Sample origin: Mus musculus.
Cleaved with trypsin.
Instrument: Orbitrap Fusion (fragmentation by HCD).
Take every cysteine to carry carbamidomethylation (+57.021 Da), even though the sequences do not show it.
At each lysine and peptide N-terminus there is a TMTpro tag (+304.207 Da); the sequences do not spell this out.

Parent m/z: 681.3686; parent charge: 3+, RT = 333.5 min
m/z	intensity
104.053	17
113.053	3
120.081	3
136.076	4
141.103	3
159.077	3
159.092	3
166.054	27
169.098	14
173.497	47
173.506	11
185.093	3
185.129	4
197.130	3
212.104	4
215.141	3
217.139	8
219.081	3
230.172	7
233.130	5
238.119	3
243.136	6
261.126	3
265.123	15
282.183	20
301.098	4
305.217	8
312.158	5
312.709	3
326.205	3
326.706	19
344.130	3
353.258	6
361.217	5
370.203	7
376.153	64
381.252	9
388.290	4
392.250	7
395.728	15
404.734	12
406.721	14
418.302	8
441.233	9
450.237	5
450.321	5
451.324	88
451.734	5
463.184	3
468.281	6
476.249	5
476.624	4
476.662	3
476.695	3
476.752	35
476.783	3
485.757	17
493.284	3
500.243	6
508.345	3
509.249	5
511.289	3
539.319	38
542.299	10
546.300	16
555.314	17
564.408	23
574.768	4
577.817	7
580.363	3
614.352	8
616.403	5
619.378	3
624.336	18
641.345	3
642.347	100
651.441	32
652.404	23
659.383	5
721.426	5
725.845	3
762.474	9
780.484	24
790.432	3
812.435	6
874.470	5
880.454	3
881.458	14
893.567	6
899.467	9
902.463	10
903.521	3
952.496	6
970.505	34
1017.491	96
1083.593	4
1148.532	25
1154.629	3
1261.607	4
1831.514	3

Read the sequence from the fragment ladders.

For the precursor at m/z 681.3686 in charge state 3+, the neutral mass is 2041.084 Da.

The y ions, taken from the C-terminus, build up from water plus a proton (19.018):
y1 166.054: +147.036 = M(+15.99)
y2 265.123: +99.069 = V
y? 546.300: +281.177 = an unread stretch
y? 659.383: +113.083 = L/I
Mass difference, last y ion to MH+: 1382.71 = an unread stretch

b ladder as read from the N-terminus, with a proton (1.007) as the base:
b1 468.281: +467.274 = Y with the terminal +304.21
b2 539.319: +71.038 = A
b3 652.404: +113.085 = L/I
b4 812.435: +160.031 = C(+57.02)
b5 899.467: +87.032 = S
b6 970.505: +71.038 = A
b7 1083.593: +113.088 = L/I
b8 1154.629: +71.036 = A

Between the cleavages of b 1154.629 and y 659.383, by the precursor mass: 229.09 = a gap (could be D + N, or Q + T, in either order)

Result: YALCSALA{229.09}L{281.177}VM(+15.99), incomplete where a mass is shown. L stands for leucine or isoleucine, which have the same mass.

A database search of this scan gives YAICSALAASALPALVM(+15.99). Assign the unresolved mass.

ASA accounts for the 229.09 gap (calc. 229.106).
PAL accounts for the 281.177 gap (calc. 281.174).
The whole peptide comes to 2041.091 Da, against 2041.084 measured.

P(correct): 0.99
What each peak is:
104.053: imm. M
136.076: imm. Y
166.054: y1
265.123: y2
305.217: whole tag
468.281: b1
539.319: b2
546.300: y5
652.404: b3
659.383: y6
812.435: b4
881.458: b5-H2O
899.467: b5
952.496: b6-H2O
970.505: b6
1083.593: b7
1154.629: b8
Probably co-isolated: SYSPYDMLESIK [z=3] - y1 451.324, b2 555.314, y2 564.408, b3 642.347, y3 651.441, y4 780.484, y5 893.567, b5 902.463, b6 1017.491, b7 1148.532